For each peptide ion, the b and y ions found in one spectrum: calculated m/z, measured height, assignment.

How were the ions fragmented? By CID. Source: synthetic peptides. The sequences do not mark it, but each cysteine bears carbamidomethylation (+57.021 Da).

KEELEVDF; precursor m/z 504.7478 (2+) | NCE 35
166.086: 26 "y1"
258.145: 2 "b2"
281.113: 64 "y2"
364.695: 2 "b6^2+"
380.182: 29 "y3"
387.187: 5 "b3"
422.208: 10 "b7^2+"
622.308: 5 "y5"
629.314: 56 "b5"
728.383: 100 "b6"
751.351: 2 "y6"
843.409: 88 "b7"

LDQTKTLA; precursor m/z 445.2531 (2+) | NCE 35
203.139: 6 "y2"
216.644: 3 "y4^2+"
229.118: 31 "b2"
304.187: 5 "y3"
331.198: 35 "y6^2+"
344.187: 11 "b6^2+"
357.177: 15 "b3"
388.711: 9 "y7^2+"
400.729: 100 "b7^2+"
432.282: 20 "y4"
458.225: 9 "b4"
533.329: 34 "y5"
586.320: 12 "b5"
661.388: 60 "y6"
687.367: 19 "b6"
776.415: 15 "y7"
800.451: 28 "b7"

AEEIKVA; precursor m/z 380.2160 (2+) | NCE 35
189.123: 3 "y2"
201.087: 58 "b2"
317.218: 7 "y3"
330.130: 9 "b3"
335.692: 5 "b6^2+"
344.697: 3 "y6^2+"
430.302: 19 "y4"
443.214: 6 "b4"
559.345: 100 "y5"
571.309: 3 "b5"
670.377: 12 "b6"
688.388: 1 "y6"

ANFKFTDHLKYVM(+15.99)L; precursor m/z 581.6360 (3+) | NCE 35
186.087: 7 "b2"
279.137: 10 "y2"
333.156: 7 "b3"
355.187: 7 "b6^2+"
412.701: 3 "b7^2+"
460.257: 20 "y7^2+"
481.230: 37 "b8^2+"
537.772: 100 "b9^2+"
541.269: 7 "y4"
568.294: 27 "y9^2+"
601.819: 10 "b10^2+"
608.319: 7 "b5"
641.829: 20 "y10^2+"
669.364: 23 "y5"
683.351: 13 "b11^2+"
705.876: 23 "y11^2+"
709.367: 10 "b6"
732.885: 53 "b12^2+"
779.410: 53 "y12^2+"
782.448: 20 "y6"
806.403: 67 "b13^2+"
824.394: 23 "b7"
836.432: 7 "y13^2+"
919.507: 3 "y7"
1074.537: 3 "b9"

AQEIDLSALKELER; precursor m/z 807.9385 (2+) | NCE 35
304.162: 3 "y2"
329.146: 20 "b3"
417.246: 17 "y3"
429.756: 2 "y7^2+"
442.230: 8 "b4"
473.272: 2 "y8^2+"
529.814: 7 "y9^2+"
535.298: 4 "b10^2+"
546.288: 33 "y4"
557.257: 24 "b5"
587.327: 9 "y10^2+"
599.819: 2 "b11^2+"
643.869: 45 "y11^2+"
670.341: 11 "b6"
674.383: 52 "y5"
708.391: 41 "y12^2+"
757.373: 5 "b7"
772.420: 11 "y13^2+"
787.467: 34 "y6"
828.410: 9 "b8"
858.504: 53 "y7"
941.494: 10 "b9"
945.536: 100 "y8"
1058.620: 78 "y9"
1069.589: 3 "b10"
1173.647: 80 "y10"
1198.631: 12 "b11"
1286.731: 25 "y11"
1311.715: 4 "b12"
1415.774: 23 "y12"
1440.758: 9 "b13"

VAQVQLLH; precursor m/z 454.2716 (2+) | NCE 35
156.077: 25 "y1"
171.113: 21 "b2"
255.655: 2 "y4^2+"
269.161: 22 "y2"
299.171: 36 "b3"
369.219: 100 "y6^2+"
382.245: 28 "y3"
398.240: 30 "b4"
404.737: 17 "y7^2+"
510.303: 45 "y4"
526.298: 11 "b5"
609.372: 77 "y5"
639.382: 11 "b6"
737.430: 51 "y6"
752.466: 17 "b7"
808.468: 11 "y7"

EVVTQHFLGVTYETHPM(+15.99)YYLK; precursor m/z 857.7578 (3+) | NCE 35
260.197: 1 "y2"
328.187: 2 "b3"
367.183: 1 "y5^2+"
423.260: 3 "y3"
429.234: 2 "b4"
484.239: 5 "y7^2+"
534.763: 13 "y8^2+"
557.293: 2 "b5"
586.324: 4 "y4"
599.284: 2 "y9^2+"
606.325: 1 "b11^2+"
680.816: 5 "y10^2+"
687.856: 1 "b12^2+"
694.352: 9 "b6"
731.340: 20 "y11^2+"
733.359: 3 "y5"
752.378: 2 "b13^2+"
780.874: 3 "y12^2+"
802.901: 3 "b14^2+"
809.385: 17 "y13^2+"
830.412: 3 "y6"
841.420: 7 "b7"
865.927: 18 "y14^2+"
871.431: 9 "b15^2+"
939.461: 53 "y15^2+"
954.504: 9 "b8"
967.471: 16 "y7"
993.475: 8 "b17^2+"
1007.990: 100 "y16^2+"
1011.526: 5 "b9"
1068.518: 15 "y8"
1072.020: 18 "y17^2+"
1075.007: 9 "b18^2+"
1110.594: 13 "b10"
1122.543: 50 "y18^2+"
1156.538: 17 "b19^2+"
1172.078: 27 "y19^2+"
1197.561: 8 "y9"
1211.642: 3 "b11"
1213.080: 37 "b20^2+"
1360.624: 4 "y10"
1461.672: 6 "y11"
1503.748: 5 "b13"
1604.796: 3 "b14"
1617.762: 2 "y13"
1730.846: 1 "y14"

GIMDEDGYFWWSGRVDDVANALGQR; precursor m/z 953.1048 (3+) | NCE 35
302.153: 2 "b3"
360.199: 10 "y3"
414.738: 2 "y8^2+"
417.180: 3 "b4"
473.283: 6 "y4"
544.320: 4 "y5"
546.223: 4 "b5"
579.299: 1 "y11^2+"
657.350: 6 "y12^2+"
658.363: 17 "y6"
661.250: 7 "b6"
685.860: 29 "y13^2+"
718.271: 3 "b7"
729.400: 80 "y7"
822.416: 71 "y15^2+"
828.469: 13 "y8"
850.862: 6 "b14^2+"
881.335: 14 "b8"
900.396: 9 "b15^2+"
915.456: 72 "y16^2+"
943.496: 13 "y9"
988.990: 99 "y17^2+"
1015.423: 7 "b17^2+"
1028.403: 11 "b9"
1058.522: 14 "y10"
1064.957: 5 "b18^2+"
1070.522: 26 "y18^2+"
1099.032: 82 "y19^2+"
1100.476: 22 "b19^2+"
1156.546: 81 "y20^2+"
1157.591: 32 "y11"
1193.016: 4 "b21^2+"
1214.482: 13 "b10"
1221.067: 18 "y21^2+"
1249.558: 16 "b22^2+"
1278.068: 1 "b23^2+"
1278.581: 100 "y22^2+"
1342.098: 5 "b24^2+"
1344.101: 72 "y23^2+"
1370.714: 2 "y13"
1400.562: 9 "b11"
1487.594: 3 "b12"